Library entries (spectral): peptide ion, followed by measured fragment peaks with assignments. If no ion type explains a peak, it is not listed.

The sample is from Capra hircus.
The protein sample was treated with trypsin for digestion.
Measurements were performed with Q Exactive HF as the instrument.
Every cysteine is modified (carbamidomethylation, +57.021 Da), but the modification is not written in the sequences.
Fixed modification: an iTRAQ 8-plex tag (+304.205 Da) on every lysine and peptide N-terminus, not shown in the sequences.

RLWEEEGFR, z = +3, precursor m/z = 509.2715
102.055: 58 imm(E)
112.087: 34 imm(R-NH3)
158.092: 40 y1-NH3
159.091: 100 imm(W)
175.119: 87 y1
231.158: 28 b1^2
305.164: 10 y2-NH3
305.210: 51 cleaved tag
362.178: 11 y3-NH3
379.208: 40 y3
380.740: 9 b3^2
445.263: 37 b4^2
557.371: 23 b2-NH3
574.309: 16 b6^2
594.300: 10 b7-NH3^2
602.820: 23 b7^2
637.292: 34 y5
743.449: 16 b3-NH3
748.328: 11 y6-H2O
766.342: 28 y6
952.424: 16 y7
1065.512: 12 y8
Confidence: 0.99

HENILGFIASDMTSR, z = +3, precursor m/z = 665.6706
102.055: 14 imm(E)
110.071: 57 imm(H)
158.092: 16 y1-NH3
175.120: 38 y1
221.638: 32 b1^2
286.159: 47 b2^2
305.209: 14 cleaved tag
343.181: 100 b3^2
399.724: 41 b4^2
414.272: 12 a1
442.269: 15 b1
494.243: 35 y4
571.304: 16 b2
685.345: 29 b3
767.331: 25 y7
968.557: 12 b6
1009.477: 14 y9-H2O
1084.522: 19 y10
Confidence: 0.90

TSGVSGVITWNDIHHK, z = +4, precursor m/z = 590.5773
110.071: 100 imm(H)
129.102: 19 internal GV-CO
157.097: 9 internal GV
159.092: 27 imm(W)
215.139: 12 internal IT
251.150: 9 internal IH
260.140: 15 internal TW-CO
275.127: 9 internal HH
288.134: 13 internal TW
294.691: 17 y2^2
363.222: 21 y3^2
416.156: 11 internal WND
451.315: 77 y1
493.290: 12 b2
532.298: 22 b3-H2O
534.296: 10 y6^2
550.305: 69 b3
588.376: 50 y2
627.344: 14 y7^2
649.381: 27 b4
677.866: 12 y8^2
725.434: 37 y3
775.413: 25 b6-H2O
793.429: 53 b6
892.504: 31 b7
Confidence: 0.99

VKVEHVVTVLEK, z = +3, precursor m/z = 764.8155
102.055: 4 imm(E)
110.071: 44 imm(H)
305.209: 28 cleaved tag
366.174: 5 internal VEH
404.277: 23 b1
418.792: 20 b2^2
451.316: 34 y1
468.327: 12 b3^2
532.846: 55 b4^2
562.354: 3 y2-H2O
580.361: 17 y2
601.376: 100 b5^2
650.910: 33 b6^2
693.438: 21 y3
700.446: 21 b7^2
741.963: 26 b8-H2O^2
750.976: 4 b8^2
791.489: 6 b9-H2O^2
792.503: 9 y4
800.503: 4 b9^2
836.576: 7 b2
893.564: 16 y5
992.622: 10 y6
1064.687: 12 b4
1201.746: 5 b5
Confidence: 0.99